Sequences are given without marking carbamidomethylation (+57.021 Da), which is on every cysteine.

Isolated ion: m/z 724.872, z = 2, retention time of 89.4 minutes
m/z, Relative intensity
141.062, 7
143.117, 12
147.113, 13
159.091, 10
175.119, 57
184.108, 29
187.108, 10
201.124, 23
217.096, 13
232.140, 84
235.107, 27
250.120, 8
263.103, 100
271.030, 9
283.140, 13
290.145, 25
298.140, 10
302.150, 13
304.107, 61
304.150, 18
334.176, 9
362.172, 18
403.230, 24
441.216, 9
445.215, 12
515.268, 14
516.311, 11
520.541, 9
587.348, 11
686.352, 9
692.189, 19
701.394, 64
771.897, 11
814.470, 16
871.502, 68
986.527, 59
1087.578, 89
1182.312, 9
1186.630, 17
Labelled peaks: 175.12 is y1 +R; 290.15 is y2 +D; 403.23 is y3 +I; 516.31 is y4 +L; 587.35 is y5 +A; 701.39 is y6 +N; 814.47 is y7 +I; 871.50 is y8 +G; 986.53 is y9 +D; 1087.58 is y10 +T; 1186.63 is y11 +V; 263.10 is b2 +FD; 362.17 is b3 +V; 445.22 is b4-H2O; 235.11 is a2; 334.18 is a3; 201.12 is internal-VT
Peptide call: FDVTDGINALIDR [0.99]
Elemental formula: C63H101N17O22; Calculated monoisotopic mass: 1447.7307 Da; Intensity explained: 62%; Bonds covered: 11 of 12; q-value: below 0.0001

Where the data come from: Species of origin: Bos taurus. Sample details: material: anterior pituitary; time: 21 weeks of age. The digestion used trypsin. Fragmentation was carried out by HCD, with Q Exactive HF as the instrument.